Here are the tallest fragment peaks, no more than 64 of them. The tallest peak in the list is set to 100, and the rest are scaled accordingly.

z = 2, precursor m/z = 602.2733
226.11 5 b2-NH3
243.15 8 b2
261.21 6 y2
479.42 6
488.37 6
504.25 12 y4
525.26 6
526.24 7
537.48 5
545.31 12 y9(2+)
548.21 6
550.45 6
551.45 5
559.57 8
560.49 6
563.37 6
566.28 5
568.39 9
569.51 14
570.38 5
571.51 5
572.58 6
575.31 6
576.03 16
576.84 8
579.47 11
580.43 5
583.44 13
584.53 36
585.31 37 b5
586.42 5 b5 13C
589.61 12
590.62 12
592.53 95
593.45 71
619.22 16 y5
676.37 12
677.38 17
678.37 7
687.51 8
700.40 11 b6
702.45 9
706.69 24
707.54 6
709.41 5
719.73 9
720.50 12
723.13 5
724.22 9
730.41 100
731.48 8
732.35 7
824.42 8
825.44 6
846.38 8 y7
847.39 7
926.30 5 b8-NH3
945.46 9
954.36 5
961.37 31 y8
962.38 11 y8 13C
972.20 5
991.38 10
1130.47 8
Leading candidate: NQDNLDGWNK - 0.99
Modifications: none
Molecular formula: C50H74N16O19
Theoretical neutral mass: 1202.5316 Da
Precursor error: +0.4 ppm
Matched intensity: 19%
Bond coverage: 6 of 9
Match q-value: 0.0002
Measured neutral mass: 1202.532 Da
Order taken from the database: N4-L5, G7-W8, N9-K10

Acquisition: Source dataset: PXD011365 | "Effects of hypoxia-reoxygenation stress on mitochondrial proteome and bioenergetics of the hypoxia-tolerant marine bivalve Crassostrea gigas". The sample was taken from Magallana gigas. Conditions of this sample: material: gill mitochondria; extract: phosphoprotein-enriched mitochondrial proteins. Proteins were cut into peptides with trypsin. Fragment masses are of low resolution, good to about 0.5 m/z.